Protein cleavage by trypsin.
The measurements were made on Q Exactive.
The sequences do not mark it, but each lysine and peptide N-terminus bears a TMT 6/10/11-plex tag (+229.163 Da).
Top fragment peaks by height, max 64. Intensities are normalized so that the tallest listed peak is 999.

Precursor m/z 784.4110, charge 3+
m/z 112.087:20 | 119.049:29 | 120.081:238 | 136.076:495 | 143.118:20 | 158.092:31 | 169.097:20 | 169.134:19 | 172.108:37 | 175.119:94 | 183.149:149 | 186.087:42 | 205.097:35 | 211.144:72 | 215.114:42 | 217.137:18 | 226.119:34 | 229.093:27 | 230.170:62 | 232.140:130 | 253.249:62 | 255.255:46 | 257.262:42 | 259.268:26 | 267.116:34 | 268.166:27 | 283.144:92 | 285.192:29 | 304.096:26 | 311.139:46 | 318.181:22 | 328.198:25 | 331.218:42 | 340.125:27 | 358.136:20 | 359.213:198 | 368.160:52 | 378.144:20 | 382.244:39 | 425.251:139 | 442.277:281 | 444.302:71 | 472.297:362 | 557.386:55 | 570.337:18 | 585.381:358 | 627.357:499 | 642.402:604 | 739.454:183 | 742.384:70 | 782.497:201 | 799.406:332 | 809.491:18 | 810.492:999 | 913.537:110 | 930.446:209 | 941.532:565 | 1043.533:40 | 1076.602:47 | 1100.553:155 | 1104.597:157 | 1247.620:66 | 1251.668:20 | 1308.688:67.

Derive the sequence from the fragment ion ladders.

The 3+ precursor at m/z 784.4110 corresponds to a neutral mass of 2350.211 Da.

y series, C-terminal end first, starting from the mass of water plus a proton (19.018):
y1 175.119: +156.101 = R
y2 232.140: +57.021 = G
y4 442.277: +210.137 = tentatively L/I + P, order unknown
y5 570.337: +128.060 = Q
y6 627.357: +57.020 = G
y7 742.384: +115.027 = D
y8 799.406: +57.022 = G
y9 930.446: +131.040 = M
y10 1043.533: +113.087 = L/I
y11 1100.553: +57.020 = G
y12 1247.620: +147.067 = F
The last y ion falls 1103.60 short of MH+, which corresponds to a gap of unknown composition

The b series is read from the N-terminus and starts from a proton (1.007):
b1 359.213: +358.206 = E with the terminal +229.16
b2 472.297: +113.084 = L/I
b3 585.381: +113.084 = L/I
b4 642.402: +57.021 = G
b5 739.454: +97.052 = P
b6 810.492: +71.038 = A
b7 941.532: +131.040 = M
b8 1104.597: +163.065 = Y
b9 1251.668: +147.071 = F
b10 1308.688: +57.020 = G

That gives ELLGPAMYFGLMGDGQ[210.137]GR; these steps do not settle the rest. Leu and Ile weigh the same, so both are written L.

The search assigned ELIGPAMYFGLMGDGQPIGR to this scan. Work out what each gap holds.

Gap 210.137 -> PI (210.137)
Total: 2350.202 Da calculated, 2350.211 Da from the precursor.

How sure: very high
Peak annotations:
mz,ion
112.09,imm. R-NH3
120.08,imm. F
136.08,imm. Y
158.09,y1-NH3
169.10,internal PA
175.12,y1
183.15,internal PI-CO
186.09,internal GQ
205.10,internal FG
211.14,internal PI
215.11,y2-NH3
226.12,internal QP
230.17,tag ion
232.14,y2
268.17,internal IGP
283.14,internal YF-CO
304.10,internal MGD
311.14,internal YF
318.18,internal FGL
328.20,y3-NH3
331.22,a1
358.14,internal GDGQ
359.21,b1
368.16,internal YFG
425.25,y4-NH3
442.28,y4
444.30,a2
472.30,b2
557.39,a3
570.34,y5
585.38,b3
627.36,y6
642.40,b4
739.45,b5
742.38,y7
782.50,a6
799.41,y8
810.49,b6
913.54,a7
930.45,y9
941.53,b7
1043.53,y10
1076.60,a8
1100.55,y11
1104.60,b8
1247.62,y12
1251.67,b9
1308.69,b10